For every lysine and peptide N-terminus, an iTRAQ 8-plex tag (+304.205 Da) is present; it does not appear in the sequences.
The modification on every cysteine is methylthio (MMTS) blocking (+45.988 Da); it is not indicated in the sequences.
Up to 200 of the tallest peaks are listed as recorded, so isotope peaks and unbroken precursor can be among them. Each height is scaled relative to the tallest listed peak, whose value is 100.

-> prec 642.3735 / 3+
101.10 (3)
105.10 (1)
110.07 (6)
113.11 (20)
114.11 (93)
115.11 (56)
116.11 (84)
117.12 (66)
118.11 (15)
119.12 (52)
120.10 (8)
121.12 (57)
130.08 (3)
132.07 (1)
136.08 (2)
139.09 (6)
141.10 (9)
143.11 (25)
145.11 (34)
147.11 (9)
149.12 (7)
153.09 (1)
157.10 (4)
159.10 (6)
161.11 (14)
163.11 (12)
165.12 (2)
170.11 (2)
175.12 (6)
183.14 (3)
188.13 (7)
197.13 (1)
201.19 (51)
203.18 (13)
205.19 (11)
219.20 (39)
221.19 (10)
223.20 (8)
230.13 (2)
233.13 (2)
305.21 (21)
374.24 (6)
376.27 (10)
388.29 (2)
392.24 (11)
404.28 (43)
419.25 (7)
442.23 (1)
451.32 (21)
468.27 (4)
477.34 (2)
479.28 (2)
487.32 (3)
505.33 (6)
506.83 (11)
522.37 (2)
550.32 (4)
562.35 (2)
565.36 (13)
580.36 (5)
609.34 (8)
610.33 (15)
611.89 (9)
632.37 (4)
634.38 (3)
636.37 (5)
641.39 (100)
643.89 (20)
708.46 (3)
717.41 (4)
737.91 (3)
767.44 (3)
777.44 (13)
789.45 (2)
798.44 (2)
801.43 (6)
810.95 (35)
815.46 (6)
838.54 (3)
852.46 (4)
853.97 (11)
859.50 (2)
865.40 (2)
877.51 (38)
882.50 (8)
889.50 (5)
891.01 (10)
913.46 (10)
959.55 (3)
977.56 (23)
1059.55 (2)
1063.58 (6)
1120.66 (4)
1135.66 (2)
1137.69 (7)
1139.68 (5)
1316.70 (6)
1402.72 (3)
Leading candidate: SSATFDKEK
Conf.: 0.90
Could also be: nothing close
Monoisotopic mass: 1924.1034 Da
Intensity explained: 37%
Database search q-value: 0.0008
Protein match: Putative chaperonin Cpn60/TCP-1 family, groEL-like apical domain, groEL-like equatorial (Lalb_Chr04g0263211, A0A6A4QP63)
Protein positions: 386-394
Order not shown by the fragments: T4-F5
Peak assignments: 113.11 = reporter | 114.11 = reporter | 115.11 = reporter | 116.11 = reporter | 117.12 = reporter | 118.11 = reporter | 119.12 = reporter | 305.21 = intact tag | 392.24 = b1 | 451.32 = y1 | 479.28 = b2 | 506.83 = y3++ | 550.32 = b3 | 562.35 = y2-H2O | 580.36 = y2 | 636.37 = parent-H2O+++ | 737.91 = b8++ | 767.44 = y8++ | 798.44 = b5 | 913.46 = b6

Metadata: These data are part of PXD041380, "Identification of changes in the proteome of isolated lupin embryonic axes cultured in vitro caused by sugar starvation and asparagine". Species in the dataset: Lupinus albus and Lupinus mutabilis. Conditions of this sample: material: embryonic axes; time: 96 h in vitro culture; medium: Heller medium. Protease used: trypsin. Mass spectrometer used: Q Exactive.